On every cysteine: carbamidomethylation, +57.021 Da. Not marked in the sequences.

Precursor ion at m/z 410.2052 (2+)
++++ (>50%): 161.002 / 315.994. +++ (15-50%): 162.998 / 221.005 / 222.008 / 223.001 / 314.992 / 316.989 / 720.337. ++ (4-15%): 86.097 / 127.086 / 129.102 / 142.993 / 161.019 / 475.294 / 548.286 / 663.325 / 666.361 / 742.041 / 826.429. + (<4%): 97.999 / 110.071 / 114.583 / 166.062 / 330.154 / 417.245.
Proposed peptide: VGDMIER (confidence 90%)
PTMs: none
Chemical formula: C33H58N10O12S
Calculated mass: 818.3956 Da
Explained intensity: 13%
Bonds covered: 4 of 6
Order taken from the database: I5-R7
Assigned peaks: y6 at 720.337, y4 at 548.286, L/I immonium at 86.097, a2 at 129.102, y5 at 663.325, y3 at 417.245

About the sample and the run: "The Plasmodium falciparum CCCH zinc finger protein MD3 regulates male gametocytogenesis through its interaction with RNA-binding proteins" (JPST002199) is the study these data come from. The sample: organism: Plasmodium falciparum. For digestion, trypsin was used. The technique used to fragment the peptides was HCD.